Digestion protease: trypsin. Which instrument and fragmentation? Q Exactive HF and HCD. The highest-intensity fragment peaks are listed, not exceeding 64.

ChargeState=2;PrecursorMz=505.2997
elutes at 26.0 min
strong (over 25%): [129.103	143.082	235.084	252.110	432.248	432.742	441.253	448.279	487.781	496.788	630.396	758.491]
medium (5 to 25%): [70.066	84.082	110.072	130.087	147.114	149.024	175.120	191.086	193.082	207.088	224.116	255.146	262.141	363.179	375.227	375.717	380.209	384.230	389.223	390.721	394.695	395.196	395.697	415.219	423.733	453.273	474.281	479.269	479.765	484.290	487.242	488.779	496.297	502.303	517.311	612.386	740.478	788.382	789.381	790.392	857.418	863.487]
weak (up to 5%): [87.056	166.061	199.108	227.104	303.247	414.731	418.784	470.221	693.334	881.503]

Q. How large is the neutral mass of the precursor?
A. Mass (neutral) 1008.585 Da, computed as (m/z − 1.00728) × 2.

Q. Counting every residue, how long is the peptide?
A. Residues: 8.

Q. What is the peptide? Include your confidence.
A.
- NHKLRVDK: 99%

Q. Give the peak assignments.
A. 147.114 [y1+]; 262.141 [y2+]; 517.311 [y4+]; 630.396 [y5+]; 758.491 [y6+]; 448.279 [y7++]; 252.110 [b2+]; 380.209 [b3+]; 863.487 [b7+]; 432.248 [b7++]; 129.103 [y1-H2O+]; 130.087 [y1-NH3+]; 612.386 [y5-H2O+]; 740.478 [y6-H2O+]; 235.084 [b2-NH3+]; 363.179 [b3-NH3+]; 423.733 [b7-NH3++]; 87.056 [a1+]; 224.116 [a2+]; 496.297 [parent-H2O++]; 496.788 [parent-NH3++]; 484.290 [int. LRVD]; 84.082 [immonium K-NH3]; 110.072 [immonium H]

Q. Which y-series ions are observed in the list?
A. y1, y2, y4, y5, y6 and y7.

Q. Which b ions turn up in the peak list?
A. b2, b3 and b7.